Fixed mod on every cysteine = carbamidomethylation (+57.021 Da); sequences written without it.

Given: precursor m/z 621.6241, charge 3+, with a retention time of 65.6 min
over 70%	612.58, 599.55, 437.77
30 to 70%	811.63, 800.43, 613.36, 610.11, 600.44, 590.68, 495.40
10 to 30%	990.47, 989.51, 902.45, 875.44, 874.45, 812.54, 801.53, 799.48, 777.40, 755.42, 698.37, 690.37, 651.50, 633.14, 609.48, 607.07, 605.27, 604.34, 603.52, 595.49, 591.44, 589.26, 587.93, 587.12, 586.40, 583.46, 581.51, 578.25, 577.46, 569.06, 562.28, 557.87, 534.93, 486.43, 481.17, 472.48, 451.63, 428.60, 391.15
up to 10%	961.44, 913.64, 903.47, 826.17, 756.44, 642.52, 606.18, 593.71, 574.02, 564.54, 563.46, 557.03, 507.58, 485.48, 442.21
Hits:
- HWFQVGFSPSGAGDGASR	near certain
Mods: none
Monoisotopic mass: 1861.8496 Da
Matched intensity: 31%
Bonds covered: 8 of 17
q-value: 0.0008
Taxon: Rattus norvegicus
Neutral mass: 1861.850 Da
Residues whose order the peaks leave open: H1-Q4, G11-A12, G13-R18
Peak identities: 437.77 (y_10(2+)), 481.17 (y_11(2+)), 495.40 (b_8(2+)), 562.28 (y_6), 563.46 (y_6 iso1), 583.46 (y_13(2+)), 633.14 (y_14(2+)), 651.50 (b_12(2+)), 690.37 (y_8), 698.37 (b_5), 755.42 (b_6), 756.44 (b_6 iso1), 777.40 (y_9), 874.45 (y_10), 875.44 (y_10 iso1), 902.45 (b_7), 903.47 (b_7 iso1), 961.44 (y_11), 989.51 (b_8), 990.47 (b_8 iso1)

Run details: Source species: Rattus norvegicus. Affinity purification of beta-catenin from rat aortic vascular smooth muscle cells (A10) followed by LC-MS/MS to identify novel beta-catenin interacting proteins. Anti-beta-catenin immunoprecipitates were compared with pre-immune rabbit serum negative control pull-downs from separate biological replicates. The sample: strain: A10 (ATCC CRL-1476); material: aortic vascular smooth muscle cells; medium: high glucose DMEM with 10% fetal bovine serum; treatment: rabbit serum control pull-down; extract: immunoprecipitate eluate. For digestion, trypsin was used. MS2 spectra: CID, acquired on LTQ Orbitrap Elite. MS2 resolution: low (0.5 m/z tolerance).